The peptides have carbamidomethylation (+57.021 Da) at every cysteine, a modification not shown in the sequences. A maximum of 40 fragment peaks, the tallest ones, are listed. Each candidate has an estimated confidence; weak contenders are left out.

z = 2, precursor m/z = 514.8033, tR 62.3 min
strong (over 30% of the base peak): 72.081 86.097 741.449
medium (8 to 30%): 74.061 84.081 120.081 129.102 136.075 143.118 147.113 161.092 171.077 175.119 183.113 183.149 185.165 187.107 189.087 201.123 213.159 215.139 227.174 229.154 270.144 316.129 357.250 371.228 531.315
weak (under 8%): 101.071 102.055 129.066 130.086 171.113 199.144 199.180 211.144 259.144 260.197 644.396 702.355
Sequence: TSVPLSSPLK (prob. 99%)
PTMs: none | Share of listed intensity explained: 69% | Protein's organism: Homo sapiens | Order not fixed by the main ion series: T1-S2
What each peak is: 72.081 is Imm-V; 74.061 is a1; 84.081 is Imm-K-NH3; 86.097 is Imm-L/I; 129.102 is y1-H2O; 130.086 is y1-NH3; 147.113 is y1; 161.092 is a2; 171.077 is b2-H2O; 183.113 is LS-H2O internal; 183.149 is PL-CO internal; 187.107 is SV internal; 189.087 is b2; 201.123 is LS internal; 211.144 is PL internal; 260.197 is y2; 270.144 is b3-H2O; 357.250 is y3; 371.228 is y7++; 531.315 is y5; 644.396 is y6; 741.449 is y7

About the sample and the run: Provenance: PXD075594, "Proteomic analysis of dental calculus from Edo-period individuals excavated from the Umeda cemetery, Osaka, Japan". Material from Homo sapiens was analysed. Sample details: material: dental calculus (archaeological). The digesting enzyme was trypsin. Note that the data were acquired on Q Exactive Plus with HCD fragmentation.